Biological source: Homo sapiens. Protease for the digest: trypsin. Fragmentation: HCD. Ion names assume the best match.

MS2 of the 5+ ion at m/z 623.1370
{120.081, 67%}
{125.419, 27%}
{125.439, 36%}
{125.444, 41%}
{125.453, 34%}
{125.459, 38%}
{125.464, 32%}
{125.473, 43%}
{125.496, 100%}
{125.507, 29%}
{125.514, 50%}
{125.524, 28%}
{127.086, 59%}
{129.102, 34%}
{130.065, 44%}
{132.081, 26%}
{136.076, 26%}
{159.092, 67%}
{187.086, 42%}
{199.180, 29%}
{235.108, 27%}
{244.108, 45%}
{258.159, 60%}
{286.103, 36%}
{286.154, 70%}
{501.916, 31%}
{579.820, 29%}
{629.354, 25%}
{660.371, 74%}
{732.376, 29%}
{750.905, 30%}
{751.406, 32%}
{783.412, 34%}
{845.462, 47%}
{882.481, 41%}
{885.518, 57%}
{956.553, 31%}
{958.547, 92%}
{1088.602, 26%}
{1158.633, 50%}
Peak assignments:
660.371  y6
885.518  y8
956.553  y9
1158.633  y11
579.820  y11 2+
629.354  y12 2+
750.905  y14 2+
783.412  b7
882.481  b8
129.102  y1-H2O
120.081  imm F
136.076  imm Y
159.092  imm W
751.406  y14 2+ isotope
Best candidate: LFNHLSAVSESIQALGWVAMAPKPGPYVK as its M+1 isotope
Certainty: fairly confident
Mods: none | Calculated monoisotopic mass: 3109.6423 Da | Explained intensity: 35% | Measured neutral mass: 3110.649 Da (M+1 peak) | Order not fixed by the main ion series: L1-A7, S9-L15, G16-W17, A19-M20, P22-K23, P24-K29